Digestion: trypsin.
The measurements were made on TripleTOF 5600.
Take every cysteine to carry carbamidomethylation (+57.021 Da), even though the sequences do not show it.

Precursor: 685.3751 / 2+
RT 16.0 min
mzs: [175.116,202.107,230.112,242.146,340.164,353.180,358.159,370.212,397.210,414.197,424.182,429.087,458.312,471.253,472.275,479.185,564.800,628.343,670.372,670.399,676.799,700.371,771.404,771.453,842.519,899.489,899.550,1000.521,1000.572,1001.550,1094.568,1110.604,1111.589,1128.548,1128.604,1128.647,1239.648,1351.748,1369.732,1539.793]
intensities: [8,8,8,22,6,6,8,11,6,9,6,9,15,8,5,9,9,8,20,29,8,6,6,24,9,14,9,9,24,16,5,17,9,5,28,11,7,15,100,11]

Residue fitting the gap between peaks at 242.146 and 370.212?
gap=128.066; residue=glutamine (Q); residue mass=128.059

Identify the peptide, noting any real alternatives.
{"LQQTQTPDLAVR": "99%"}

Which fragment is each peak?
y1+	175.12
b2+	242.15
b3-NH3+	353.18
b3+	370.21
internal PDLA	397.21
y4+	458.31
b4+	471.25
y10++	564.80
y6+	670.40
b6+	700.37
y8+	899.49
y10-H2O+	1110.60
y10-NH3+	1111.59
y10+	1128.60
y11-NH3+	1239.65
precursor+	1369.73

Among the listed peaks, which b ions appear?
b2, b3, b4 and b6.

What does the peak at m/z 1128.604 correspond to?
m/z 1128.604 is labelled y10+, which refers to the last 10 residues (QTQTPDLAVR), charge 1+.